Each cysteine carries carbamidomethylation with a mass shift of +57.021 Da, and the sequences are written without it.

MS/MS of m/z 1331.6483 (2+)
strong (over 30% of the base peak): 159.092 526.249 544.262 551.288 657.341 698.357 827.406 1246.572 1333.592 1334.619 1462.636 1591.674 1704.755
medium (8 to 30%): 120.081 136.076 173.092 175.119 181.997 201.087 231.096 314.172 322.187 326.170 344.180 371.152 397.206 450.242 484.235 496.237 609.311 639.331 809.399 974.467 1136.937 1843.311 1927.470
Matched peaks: 1704.755 y14+ | 827.406 y6+ | 1591.674 y13+ | 698.357 y5+ | 1333.592 y11+ | 526.249 b5-H2O+ | 1246.572 y10+ | 657.341 b6+ | 544.262 b5+ | 1462.636 y12+ | 551.288 y4+ | 231.096 TE internal | 322.187 y2+ | 809.399 y6-H2O+ | 450.242 y3+ | 201.087 b2+ | 397.206 b4-H2O+ | 175.119 y1+ | 639.331 b6-H2O+ | 120.081 imm(F) | 314.172 b3+ | 344.180 EIT internal | 326.170 EIT-H2O internal | 974.467 y7+ | 173.092 a2+
First choice: AEITELSTILEESGSQFEFTQFR (confident, 99%)
Monoisotopic mass: 2661.2810 Da
Mass error: +0.4 ppm
Intensity explained: 82%
Cleavages seen: 16 of 22
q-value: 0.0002
Species: Homo sapiens
Observed mass: 2661.282 Da
Order not fixed by the main ion series: A1-E2, T4-E5, S7-I9, G14-Q16

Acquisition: Taxon: Homo sapiens. Proteolysis was carried out with trypsin. The instrument in this experiment was Q Exactive. The software merged each recognised isotope cluster into one peak at charge 1.